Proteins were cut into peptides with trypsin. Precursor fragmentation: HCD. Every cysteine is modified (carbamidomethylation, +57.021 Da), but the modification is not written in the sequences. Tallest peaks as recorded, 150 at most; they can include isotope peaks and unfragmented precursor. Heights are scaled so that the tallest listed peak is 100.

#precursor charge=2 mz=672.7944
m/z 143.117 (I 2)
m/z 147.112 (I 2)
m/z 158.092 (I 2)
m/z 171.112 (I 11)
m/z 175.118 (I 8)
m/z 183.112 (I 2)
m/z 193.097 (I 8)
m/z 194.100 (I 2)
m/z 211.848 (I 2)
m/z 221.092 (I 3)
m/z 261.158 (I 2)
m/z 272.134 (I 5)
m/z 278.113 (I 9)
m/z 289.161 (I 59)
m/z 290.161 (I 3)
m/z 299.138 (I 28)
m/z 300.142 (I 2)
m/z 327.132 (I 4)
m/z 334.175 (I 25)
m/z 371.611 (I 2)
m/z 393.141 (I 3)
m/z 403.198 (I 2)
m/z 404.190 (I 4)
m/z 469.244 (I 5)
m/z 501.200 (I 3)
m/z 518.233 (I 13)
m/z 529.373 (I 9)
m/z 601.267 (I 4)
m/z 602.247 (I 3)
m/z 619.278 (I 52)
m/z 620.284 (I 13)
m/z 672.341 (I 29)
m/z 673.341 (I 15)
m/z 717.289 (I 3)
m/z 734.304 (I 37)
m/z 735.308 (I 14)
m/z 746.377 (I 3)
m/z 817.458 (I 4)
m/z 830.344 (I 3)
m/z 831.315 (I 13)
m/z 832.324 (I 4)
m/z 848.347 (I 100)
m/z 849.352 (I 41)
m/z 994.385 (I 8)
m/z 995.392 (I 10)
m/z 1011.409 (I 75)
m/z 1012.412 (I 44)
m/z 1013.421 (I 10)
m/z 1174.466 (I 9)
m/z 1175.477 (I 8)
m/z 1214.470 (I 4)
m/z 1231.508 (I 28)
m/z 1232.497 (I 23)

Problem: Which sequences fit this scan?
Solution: LGYYNDTNDNR
Est. probability: 99%

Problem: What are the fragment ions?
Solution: 143.12 is a2 | 158.09 is y1-NH3 | 171.11 is b2 | 175.12 is y1 | 193.10 is internal-GY-CO | 194.10 is internal-GY-CO iso1 | 221.09 is internal-GY | 272.13 is y2-NH3 | 278.11 is internal-YN | 289.16 is y2 | 290.16 is y2 iso1 | 299.14 is internal-YY-CO | 300.14 is internal-YY-CO iso1 | 327.13 is internal-YY | 334.18 is b3 | 393.14 is internal-YND | 404.19 is y3 | 501.20 is y4-NH3 | 518.23 is y4 | 601.27 is y5-H2O | 602.25 is y5-NH3 | 619.28 is y5 | 620.28 is y5 iso1 | 734.30 is y6 | 735.31 is y6 iso1 | 830.34 is y7-H2O | 831.32 is y7-NH3 | 832.32 is y7-NH3 iso1 | 848.35 is y7 | 849.35 is y7 iso1 | 994.39 is y8-NH3 | 995.39 is y8-NH3 iso1 | 1011.41 is y8 | 1012.41 is y8 iso1 | 1013.42 is y8 iso2 | 1174.47 is y9 | 1175.48 is y9 iso1 | 1214.47 is y10-NH3

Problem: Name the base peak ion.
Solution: m/z 848.347 is identified as y7, representing the last 7 residues (NDTNDNR), charge 1+.

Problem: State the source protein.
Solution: Uncharacterized protein (B9G79_00810, A0A1Z3N408, Bdellovibrio bacteriovorus), residues 225 to 235.

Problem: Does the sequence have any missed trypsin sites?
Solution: Zero missed sites.

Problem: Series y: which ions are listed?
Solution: y1, y2, y3, y4, y5, y6, y7, y8 and y9.